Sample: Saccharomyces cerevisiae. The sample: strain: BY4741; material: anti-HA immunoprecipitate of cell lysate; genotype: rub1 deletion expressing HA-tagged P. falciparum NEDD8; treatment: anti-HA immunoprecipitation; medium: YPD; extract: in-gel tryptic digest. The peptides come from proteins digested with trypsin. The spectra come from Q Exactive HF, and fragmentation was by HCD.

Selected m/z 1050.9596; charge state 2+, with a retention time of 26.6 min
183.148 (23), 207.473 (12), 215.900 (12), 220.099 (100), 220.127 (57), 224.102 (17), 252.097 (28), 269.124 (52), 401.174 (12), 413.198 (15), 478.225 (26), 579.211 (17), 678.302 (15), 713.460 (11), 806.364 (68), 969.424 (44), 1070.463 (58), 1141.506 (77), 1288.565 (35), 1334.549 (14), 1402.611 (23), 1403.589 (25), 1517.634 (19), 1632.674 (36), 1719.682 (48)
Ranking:
1. NGPLSDDNFATYGAAESSER, almost certain, 99%
Elemental formula: C87H129N25O36; Theoretical neutral mass: 2099.9032 Da; Precursor mass error: +0.7 ppm; Matched intensity: 66%; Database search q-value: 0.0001; Protein's organism: Saccharomyces cerevisiae; Order not shown by the fragments: N1-P3, G13-A14, A15-E16, S17-R20
Peaks accounted for:
183.148 23 none
207.473 12 none
215.900 12 none
220.099 100 none
220.127 57 none
224.102 17 none
252.097 28 b3-NH3
269.124 52 b3
401.174 12 none
413.198 15 int. PLSD
478.225 26 y4
579.211 17 none
678.302 15 y6
713.460 11 none
806.364 68 y8
969.424 44 y9
1070.463 58 y10
1141.506 77 y11
1288.565 35 y12
1334.549 14 b13-H2O
1402.611 23 y13
1403.589 25 none
1517.634 19 y14
1632.674 36 y15
1719.682 48 y16